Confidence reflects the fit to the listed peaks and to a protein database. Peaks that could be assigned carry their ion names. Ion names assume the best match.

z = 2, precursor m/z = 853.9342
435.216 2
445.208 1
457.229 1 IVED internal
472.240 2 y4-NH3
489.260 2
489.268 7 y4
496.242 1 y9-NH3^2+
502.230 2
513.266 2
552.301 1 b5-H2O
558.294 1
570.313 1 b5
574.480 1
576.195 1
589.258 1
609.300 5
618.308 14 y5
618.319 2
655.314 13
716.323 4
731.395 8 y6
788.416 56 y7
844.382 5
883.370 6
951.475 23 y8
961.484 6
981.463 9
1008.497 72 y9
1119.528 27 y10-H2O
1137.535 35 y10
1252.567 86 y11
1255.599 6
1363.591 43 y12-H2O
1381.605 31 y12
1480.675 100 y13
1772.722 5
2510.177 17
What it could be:
- IIVEDEGYGIENVEK, probability 0.99
Chemical formula: C75H119N17O28 | Calculated monoisotopic mass: 1705.8410 Da | Precursor error: +7.5 ppm | Explained intensity: 85% | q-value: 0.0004 | Protein match: Anti-sigma F factor (spoIIAB, Q189W4) | Position in protein: 77-91 | Taxon: Clostridioides difficile | Observed mass: 1705.854 Da

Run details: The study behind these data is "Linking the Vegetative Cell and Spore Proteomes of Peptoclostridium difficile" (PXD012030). The sample material stems from Clostridioides difficile 630. Experimental condition: strain: 630; method: 15N metabolic labelling; ZIC-HILIC fractionation; nanoLC FT-ICR MS/MS. The proteins underwent trypsin digestion.